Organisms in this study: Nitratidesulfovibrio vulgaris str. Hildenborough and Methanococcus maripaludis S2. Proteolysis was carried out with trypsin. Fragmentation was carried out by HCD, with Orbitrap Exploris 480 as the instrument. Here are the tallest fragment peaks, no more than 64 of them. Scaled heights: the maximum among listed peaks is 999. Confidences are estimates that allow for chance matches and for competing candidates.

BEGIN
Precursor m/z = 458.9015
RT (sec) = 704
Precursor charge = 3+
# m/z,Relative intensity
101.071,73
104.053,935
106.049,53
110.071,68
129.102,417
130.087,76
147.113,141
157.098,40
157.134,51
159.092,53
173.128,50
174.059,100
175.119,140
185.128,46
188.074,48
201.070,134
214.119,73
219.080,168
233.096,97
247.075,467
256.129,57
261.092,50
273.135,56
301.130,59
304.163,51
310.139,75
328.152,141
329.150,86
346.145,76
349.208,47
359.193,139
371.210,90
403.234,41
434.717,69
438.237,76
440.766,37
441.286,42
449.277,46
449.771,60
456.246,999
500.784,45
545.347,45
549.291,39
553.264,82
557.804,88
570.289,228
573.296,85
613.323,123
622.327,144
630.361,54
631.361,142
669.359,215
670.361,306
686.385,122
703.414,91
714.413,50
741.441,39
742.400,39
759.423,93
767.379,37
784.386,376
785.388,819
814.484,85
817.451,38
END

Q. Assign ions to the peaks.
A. {"147.11": "y1 +K", "349.21": "y3 +TT", "573.30": "y5 +SH", "686.39": "y6 +L", "814.48": "y7 +K", "500.78": "y8^2+ +W", "557.80": "y9^2+ +N", "622.33": "y10^2+ +E", "261.09": "b2 +ME", "129.10": "y1-18", "130.09": "y1-17", "669.36": "y6-17", "549.29": "y9-17^2+", "613.32": "y10-18^2+", "784.39": "b6-18", "233.10": "a2", "104.05": "M immonium", "110.07": "H immonium", "159.09": "W immonium"}

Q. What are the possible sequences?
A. MENWKLSHTTK
Estimated confidence: 99%
Probable co-eluting peptide: MDVNPPDK [z=2] - b2 247.08, b3 346.15, y3 359.19, y4 456.25, y5 570.29